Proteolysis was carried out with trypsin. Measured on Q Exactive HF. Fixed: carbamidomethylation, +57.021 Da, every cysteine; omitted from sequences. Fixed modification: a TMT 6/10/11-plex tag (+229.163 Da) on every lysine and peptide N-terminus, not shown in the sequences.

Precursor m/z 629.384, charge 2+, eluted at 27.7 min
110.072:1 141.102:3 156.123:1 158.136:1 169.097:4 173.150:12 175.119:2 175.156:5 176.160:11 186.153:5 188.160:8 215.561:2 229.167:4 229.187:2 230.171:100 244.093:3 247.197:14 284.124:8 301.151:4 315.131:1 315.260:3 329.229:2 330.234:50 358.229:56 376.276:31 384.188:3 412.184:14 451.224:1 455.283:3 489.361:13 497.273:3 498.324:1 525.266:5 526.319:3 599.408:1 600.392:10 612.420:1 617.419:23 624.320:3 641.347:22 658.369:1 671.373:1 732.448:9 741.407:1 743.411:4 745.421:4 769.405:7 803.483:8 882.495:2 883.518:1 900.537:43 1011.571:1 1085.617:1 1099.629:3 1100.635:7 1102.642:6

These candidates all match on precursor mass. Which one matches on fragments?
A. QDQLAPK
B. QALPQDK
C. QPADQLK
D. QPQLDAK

Option C: QPADQLK. The b and y ion matches total 5 for A, 4 for B, 12 for C and 6 for D.

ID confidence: 0.99
Labelled peaks: 141.102 int(PA-CO), 169.097 int(PA), 230.171 intact tag, 244.093 int(DQ), 284.124 int(PAD), 315.131 int(ADQ), 330.234 a1, 358.229 b1, 376.276 y1, 412.184 int(PADQ), 455.283 b2, 489.361 y2, 498.324 a3, 525.266 int(PADQL), 526.319 b3, 599.408 y3-H2O, 600.392 y3-NH3, 617.419 y3, 624.320 b4-NH3, 641.347 b4, 732.448 y4, 741.407 a5, 769.405 b5, 803.483 y5, 882.495 b6, 883.518 y6-NH3, 900.537 y6